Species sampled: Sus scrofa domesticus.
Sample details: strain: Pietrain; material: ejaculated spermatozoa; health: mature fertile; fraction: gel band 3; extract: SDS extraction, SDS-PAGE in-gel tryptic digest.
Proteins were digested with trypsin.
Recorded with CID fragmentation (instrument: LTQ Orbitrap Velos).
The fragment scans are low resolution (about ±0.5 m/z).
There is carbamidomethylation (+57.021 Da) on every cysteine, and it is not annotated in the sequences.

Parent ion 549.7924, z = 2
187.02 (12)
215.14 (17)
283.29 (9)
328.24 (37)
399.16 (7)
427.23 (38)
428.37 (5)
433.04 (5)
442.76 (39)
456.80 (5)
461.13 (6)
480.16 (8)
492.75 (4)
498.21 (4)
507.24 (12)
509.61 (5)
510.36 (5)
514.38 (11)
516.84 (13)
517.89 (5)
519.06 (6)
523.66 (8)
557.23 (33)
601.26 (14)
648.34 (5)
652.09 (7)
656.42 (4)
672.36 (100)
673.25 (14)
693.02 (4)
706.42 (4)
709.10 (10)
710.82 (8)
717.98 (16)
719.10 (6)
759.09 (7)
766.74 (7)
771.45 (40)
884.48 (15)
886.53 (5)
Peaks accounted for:
557.23: y5
672.36: y6 +D
771.45: y7 +V
884.48: y8 +L
442.76: y8(2+)
215.14: b2 +DV
328.24: b3 +L
427.23: b4 +V
187.02: a2
514.38: a5
428.37: b4 M+1
673.25: y6 M+1
Best match: DVLVDPDAVR, probability 99%
Modified residues: none
Calculated mass: 1097.5717 Da
Mass error: -1.3 ppm
Intensity explained: 64%
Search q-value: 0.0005